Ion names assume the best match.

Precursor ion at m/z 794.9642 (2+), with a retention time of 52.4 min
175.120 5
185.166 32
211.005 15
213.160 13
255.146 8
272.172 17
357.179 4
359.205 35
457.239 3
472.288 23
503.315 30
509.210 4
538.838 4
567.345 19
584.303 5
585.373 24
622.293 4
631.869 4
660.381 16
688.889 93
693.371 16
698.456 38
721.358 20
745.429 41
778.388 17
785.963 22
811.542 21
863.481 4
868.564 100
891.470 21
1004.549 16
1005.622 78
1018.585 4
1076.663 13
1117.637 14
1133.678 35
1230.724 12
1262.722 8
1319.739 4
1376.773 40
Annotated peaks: 175.120: y1, 185.166: a2, 213.160: b2, 255.146: y2-NH3, 272.172: y2, 357.179: int(LGGE), 359.205: y3, 472.288: y4, 503.315: y9^2, 538.838: y10^2, 567.345: y11^2, 584.303: b7, 585.373: y5, 631.869: y12^2, 660.381: y13^2, 688.889: y14^2, 693.371: a8, 698.456: y6, 721.358: b8, 745.429: y15^2, 778.388: b9, 785.963: prec-H2O^2, 811.542: y7, 863.481: a10, 868.564: y8, 891.470: b10, 1004.549: b11, 1005.622: y9, 1076.663: y10, 1117.637: b12, 1133.678: y11, 1230.724: b13, 1262.722: y12, 1319.739: y13, 1376.773: y14
Interpretation: VLGGEGAHGILILSPR
Assignment confidence: 99%
PTMs: none | Chemical formula: C71H121N21O20 | Theoretical neutral mass: 1587.9097 Da | Matched intensity: 97% | Protein: phosphoserine transaminase (serC, Q57BJ3) | Precursor neutral mass: 1587.914 Da

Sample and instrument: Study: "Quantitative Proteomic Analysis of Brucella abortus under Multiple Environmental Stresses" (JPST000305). Taxonomy: Brucella abortus. Peptides were produced with trypsin as the protease. Which instrument? Q Exactive.